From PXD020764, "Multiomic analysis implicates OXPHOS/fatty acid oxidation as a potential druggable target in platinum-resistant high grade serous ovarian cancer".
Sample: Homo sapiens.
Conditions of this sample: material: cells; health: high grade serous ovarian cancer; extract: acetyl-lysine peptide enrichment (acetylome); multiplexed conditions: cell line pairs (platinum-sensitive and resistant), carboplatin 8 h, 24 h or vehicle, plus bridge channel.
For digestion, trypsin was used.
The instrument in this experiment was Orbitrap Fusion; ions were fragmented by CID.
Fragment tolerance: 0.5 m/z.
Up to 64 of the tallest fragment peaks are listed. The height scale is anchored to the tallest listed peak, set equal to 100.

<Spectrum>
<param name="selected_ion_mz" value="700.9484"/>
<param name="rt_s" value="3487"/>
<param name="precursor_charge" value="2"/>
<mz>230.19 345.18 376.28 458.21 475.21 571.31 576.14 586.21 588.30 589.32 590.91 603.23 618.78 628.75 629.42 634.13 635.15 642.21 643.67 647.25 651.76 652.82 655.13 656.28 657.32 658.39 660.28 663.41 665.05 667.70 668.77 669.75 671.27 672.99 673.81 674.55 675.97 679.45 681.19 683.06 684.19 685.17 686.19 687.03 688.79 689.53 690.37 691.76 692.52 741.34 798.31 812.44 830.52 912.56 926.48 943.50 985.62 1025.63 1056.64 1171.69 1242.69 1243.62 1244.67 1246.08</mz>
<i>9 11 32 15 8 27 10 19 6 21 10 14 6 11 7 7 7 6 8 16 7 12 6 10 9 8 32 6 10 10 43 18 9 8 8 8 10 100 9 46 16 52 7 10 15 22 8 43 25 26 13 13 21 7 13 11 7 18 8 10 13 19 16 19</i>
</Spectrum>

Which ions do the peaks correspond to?
376.28 -> y(1) +K(tmt), 475.21 -> y(2) +V, 589.32 -> y(3) +N, 660.28 -> y(4) +A, 830.52 -> y(5) +K(ac), 943.50 -> y(6) +L, 1056.64 -> y(7) +L, 345.18 -> b(1) +(tmt)-D, 458.21 -> b(2) +L, 571.31 -> b(3) +L, 741.34 -> b(4) +K(ac), 812.44 -> b(5) +A, 926.48 -> b(6) +N, 1025.63 -> b(7) +V, 642.21 -> y(4)-H2O, 691.76 -> parent-H2O++

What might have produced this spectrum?
- (tmt)-DLLK(ac)ANVK(tmt) [confident, 99%]

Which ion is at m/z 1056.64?
m/z 1056.64: y(7), the last 7 residues (LLKANVK), charge 1+.